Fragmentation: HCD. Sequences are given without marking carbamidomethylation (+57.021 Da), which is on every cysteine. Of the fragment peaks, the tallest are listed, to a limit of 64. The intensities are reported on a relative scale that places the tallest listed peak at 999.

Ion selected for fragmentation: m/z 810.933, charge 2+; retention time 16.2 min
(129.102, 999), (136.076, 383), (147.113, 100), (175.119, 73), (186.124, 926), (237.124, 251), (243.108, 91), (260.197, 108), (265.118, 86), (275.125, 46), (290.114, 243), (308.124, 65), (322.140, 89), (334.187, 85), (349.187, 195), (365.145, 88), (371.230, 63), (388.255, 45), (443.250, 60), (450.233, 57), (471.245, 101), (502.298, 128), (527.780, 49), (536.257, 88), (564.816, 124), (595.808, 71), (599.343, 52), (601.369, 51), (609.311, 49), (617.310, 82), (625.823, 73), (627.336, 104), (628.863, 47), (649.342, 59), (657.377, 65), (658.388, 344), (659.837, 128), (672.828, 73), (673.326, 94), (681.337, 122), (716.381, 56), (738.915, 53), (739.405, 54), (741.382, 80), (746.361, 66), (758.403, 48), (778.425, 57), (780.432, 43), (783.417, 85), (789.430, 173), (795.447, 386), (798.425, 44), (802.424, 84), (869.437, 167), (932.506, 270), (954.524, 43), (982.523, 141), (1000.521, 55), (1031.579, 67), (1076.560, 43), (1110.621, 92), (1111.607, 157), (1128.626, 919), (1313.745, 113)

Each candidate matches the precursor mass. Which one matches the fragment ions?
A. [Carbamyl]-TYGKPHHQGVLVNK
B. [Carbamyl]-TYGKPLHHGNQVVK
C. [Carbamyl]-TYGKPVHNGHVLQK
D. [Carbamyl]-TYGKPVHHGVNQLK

Option: D; peptide: [Carbamyl]-TYGKPVHHGVNQLK. Looking at matched b and y ions, we get 10 for A, 10 for B, 14 for C and 18 for D.

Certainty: high, 99%
Peaks accounted for: 129.102 [y1-H2O]; 186.124 [int(GK)]; 1128.626 [y10]; 795.447 [y7]; 136.076 [Imm-Y]; 658.388 [y6]; 932.506 [y8]; 290.114 [b2-H2O]; 349.187 [int(YGK)]; 1111.607 [y10-NH3]; 502.298 [y4]; 564.816 [y10²⁺]; 681.337 [b12²⁺]; 1313.745 [y12]; 260.197 [y2]; 627.336 [int(PVHHGV)]; 471.245 [int(PVHH)]; 147.113 [y1]; 673.326 [b12-NH3²⁺ 13C]; 243.108 [int(NQ)]; 365.145 [b3]; 334.187 [int(PVH)]; 802.424 [precursor-NH3²⁺]; 617.310 [b11²⁺]; 672.828 [b12-NH3²⁺]; 1031.579 [y9]; 308.124 [b2]; 657.377 [y12²⁺]; 371.230 [y3-NH3]; 778.425 [y7-NH3]; 601.369 [y5]; 628.863 [y11²⁺]; 275.125 [int(HH)]; 388.255 [y3]